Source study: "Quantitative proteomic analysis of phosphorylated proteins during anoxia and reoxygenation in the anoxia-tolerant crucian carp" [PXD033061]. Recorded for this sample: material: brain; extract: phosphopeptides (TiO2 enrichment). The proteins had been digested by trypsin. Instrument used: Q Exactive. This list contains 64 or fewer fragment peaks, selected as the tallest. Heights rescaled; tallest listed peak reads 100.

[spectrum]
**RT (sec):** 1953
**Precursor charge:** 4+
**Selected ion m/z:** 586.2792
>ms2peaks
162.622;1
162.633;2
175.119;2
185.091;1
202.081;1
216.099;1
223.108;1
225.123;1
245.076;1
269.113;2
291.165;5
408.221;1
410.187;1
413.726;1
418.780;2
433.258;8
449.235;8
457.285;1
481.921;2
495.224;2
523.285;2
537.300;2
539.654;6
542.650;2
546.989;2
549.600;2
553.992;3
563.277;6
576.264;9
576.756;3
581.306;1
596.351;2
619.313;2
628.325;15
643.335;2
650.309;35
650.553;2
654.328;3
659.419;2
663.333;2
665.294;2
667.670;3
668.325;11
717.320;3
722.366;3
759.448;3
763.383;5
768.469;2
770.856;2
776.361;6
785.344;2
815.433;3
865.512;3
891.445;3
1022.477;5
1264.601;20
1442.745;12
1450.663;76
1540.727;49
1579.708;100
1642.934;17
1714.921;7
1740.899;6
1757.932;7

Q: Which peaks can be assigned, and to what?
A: 202.081 -> internal SN | 216.099 -> internal ASG | 225.123 -> y5²⁺ | 245.076 -> internal DE | 291.165 -> y3 | 449.235 -> y5 | 495.224 -> y10-H2O²⁺ | 563.277 -> y6 | 576.264 -> b9²⁺ | 650.309 -> y7 | 668.325 -> b11²⁺ | 717.320 -> b12-NH3²⁺ | 1022.477 -> b8 | 1264.601 -> b10 | 1450.663 -> b12 | 1579.708 -> b13

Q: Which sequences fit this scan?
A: RHAEQERDELADEISNSASGK
Estimated confidence: high, 99%

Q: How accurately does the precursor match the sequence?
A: From the calculated m/z, 586.2796, an error of -0.7 ppm follows.

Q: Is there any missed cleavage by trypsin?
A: No cut occurred after R1 and R7, so the count is 2.

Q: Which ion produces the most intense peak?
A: Peak m/z 1579.708 -> b13: the first 13 residues (RHAEQERDELADE), charge 1+.